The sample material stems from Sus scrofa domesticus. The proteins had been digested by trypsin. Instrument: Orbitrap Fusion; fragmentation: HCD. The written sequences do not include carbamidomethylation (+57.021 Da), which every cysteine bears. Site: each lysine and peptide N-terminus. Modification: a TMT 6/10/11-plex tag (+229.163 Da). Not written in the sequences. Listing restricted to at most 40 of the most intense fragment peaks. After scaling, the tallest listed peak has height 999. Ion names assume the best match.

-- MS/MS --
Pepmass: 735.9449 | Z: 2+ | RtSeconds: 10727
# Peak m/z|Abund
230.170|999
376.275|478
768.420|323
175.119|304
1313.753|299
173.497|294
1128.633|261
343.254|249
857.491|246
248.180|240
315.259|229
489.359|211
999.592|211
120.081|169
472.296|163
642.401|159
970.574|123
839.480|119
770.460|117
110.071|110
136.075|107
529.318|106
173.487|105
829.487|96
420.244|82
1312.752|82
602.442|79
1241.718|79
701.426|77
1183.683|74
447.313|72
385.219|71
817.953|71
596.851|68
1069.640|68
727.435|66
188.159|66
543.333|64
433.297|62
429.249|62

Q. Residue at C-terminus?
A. Arginine, R.

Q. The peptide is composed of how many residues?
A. A total of 11 residues.

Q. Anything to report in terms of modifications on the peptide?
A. Nope.

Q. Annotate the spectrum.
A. y(1) +R at 175.119; y(6) at 701.426; y(7) +Q at 829.487; y(9) +GL at 999.592; y(10) +E at 1128.633; b(1) +I at 343.254; b(2) +E at 472.296; b(3) +G at 529.318; b(4) +L at 642.401; b(5) +Q at 770.460; b(6) +S at 857.491; b(7) +L at 970.574; b(8) +V at 1069.640; b(9) +N at 1183.683; y(3)-NH3 at 385.219; b(6)-H2O at 839.480; a(1) at 315.259; prec-NH3 2+ at 727.435; whole tag at 230.170

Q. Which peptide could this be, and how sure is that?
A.
- IEGLQSLVNLR	99%

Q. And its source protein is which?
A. Protein phosphatase 1 regulatory subunit 7 (A0A4X1T0A4), residues 245 to 255 (shared; other genes: 8).